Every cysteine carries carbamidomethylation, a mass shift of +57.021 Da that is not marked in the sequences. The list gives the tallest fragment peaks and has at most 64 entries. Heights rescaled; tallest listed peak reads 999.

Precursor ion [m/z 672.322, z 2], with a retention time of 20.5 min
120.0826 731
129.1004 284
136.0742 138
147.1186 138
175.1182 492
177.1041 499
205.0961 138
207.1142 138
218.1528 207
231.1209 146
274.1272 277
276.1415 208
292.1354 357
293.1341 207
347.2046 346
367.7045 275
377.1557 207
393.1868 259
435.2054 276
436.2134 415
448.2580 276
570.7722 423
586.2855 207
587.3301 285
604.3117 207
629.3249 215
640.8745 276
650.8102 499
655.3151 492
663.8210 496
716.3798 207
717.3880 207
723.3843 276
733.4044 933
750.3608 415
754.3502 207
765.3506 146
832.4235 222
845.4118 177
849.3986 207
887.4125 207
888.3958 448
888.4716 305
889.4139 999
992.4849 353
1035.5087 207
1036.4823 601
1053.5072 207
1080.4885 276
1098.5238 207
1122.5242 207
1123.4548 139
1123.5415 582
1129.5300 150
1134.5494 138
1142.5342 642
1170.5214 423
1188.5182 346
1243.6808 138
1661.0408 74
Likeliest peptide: GFSFGDERTTAR - high, 90%
Formula: C57H86N18O20; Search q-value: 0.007; Organism: Cyprinus carpio; Observed mass: 1342.629 Da; Order not fixed by the main ion series: G1-F2, S3-D6, E7-R8, T10-A11
Fragment ions:
y1 175.1182
y3 347.2046
y4 448.2580
y6 733.4044
b2 205.0961
y5-NH3 587.3301
y6-NH3 716.3798
y10-NH3 1122.5242
b10-H2O 1080.4885
a2 177.1041
imm F 120.0826

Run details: The sample was taken from Cyprinus carpio. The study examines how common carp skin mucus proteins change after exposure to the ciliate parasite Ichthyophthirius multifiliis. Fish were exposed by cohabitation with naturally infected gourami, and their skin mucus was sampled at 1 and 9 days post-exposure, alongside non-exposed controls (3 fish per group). Recorded for this sample: material: skin mucus; treatment: Ichthyophthirius multifiliis exposure by cohabitation; time: 9 days post-exposure; group: exposed 9 days. Protease for the digest: trypsin. The mass spectrometer used for acquisition was TripleTOF 5600.